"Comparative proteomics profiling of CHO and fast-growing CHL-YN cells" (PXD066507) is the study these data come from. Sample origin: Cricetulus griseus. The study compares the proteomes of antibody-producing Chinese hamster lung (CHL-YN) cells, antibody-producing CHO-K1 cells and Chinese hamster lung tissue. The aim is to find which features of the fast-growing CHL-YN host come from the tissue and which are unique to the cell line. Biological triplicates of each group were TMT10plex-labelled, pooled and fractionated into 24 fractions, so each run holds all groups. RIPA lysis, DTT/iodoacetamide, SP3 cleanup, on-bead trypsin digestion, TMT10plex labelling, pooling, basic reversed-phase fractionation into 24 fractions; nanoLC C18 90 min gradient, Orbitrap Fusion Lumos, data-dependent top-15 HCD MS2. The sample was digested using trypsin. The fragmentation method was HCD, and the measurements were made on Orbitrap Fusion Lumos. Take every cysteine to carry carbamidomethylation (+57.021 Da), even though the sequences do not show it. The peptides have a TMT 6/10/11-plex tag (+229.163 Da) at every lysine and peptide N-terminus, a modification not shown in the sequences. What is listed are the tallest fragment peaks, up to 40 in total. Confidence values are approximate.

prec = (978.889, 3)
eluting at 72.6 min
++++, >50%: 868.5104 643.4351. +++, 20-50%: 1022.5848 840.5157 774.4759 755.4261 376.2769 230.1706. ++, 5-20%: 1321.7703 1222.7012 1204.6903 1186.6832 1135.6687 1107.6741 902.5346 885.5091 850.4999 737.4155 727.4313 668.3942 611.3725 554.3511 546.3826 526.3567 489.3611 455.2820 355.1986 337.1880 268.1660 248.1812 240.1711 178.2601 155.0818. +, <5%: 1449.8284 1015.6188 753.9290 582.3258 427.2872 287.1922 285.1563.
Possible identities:
* GPAVGGSLPGISVQGLEGNLQMPGIK: 0.99
PTMs: only the fixed ones | Elemental formula: C124[13C]8H222N32[15N]2O38S | Share of listed intensity explained: 93% | Bond coverage: 20 of 25 | Neutral mass: 2933.645 Da
Fragment assignments:
643.44 y4
868.51 b8
755.43 b7
376.28 y1
230.17 whole tag
840.52 a8
774.48 y5
1022.58 b10
554.35 b4
1135.67 b11
727.43 a7
737.42 b7-H2O
1222.70 b12
850.50 b8-H2O
546.38 y3
455.28 b3
668.39 b6
155.08 int(PG)
1107.67 a11
902.53 y6
526.36 a4
1204.69 b12-H2O
489.36 y2
268.17 int(PAV)
355.20 int(GSLP)
1186.68 y9
885.51 y6-NH3
611.37 b5
1321.77 b13
285.16 int(VQG)
287.19 b1
582.33 int(PGISVQ)
1449.83 b14
1015.62 y7
427.29 a3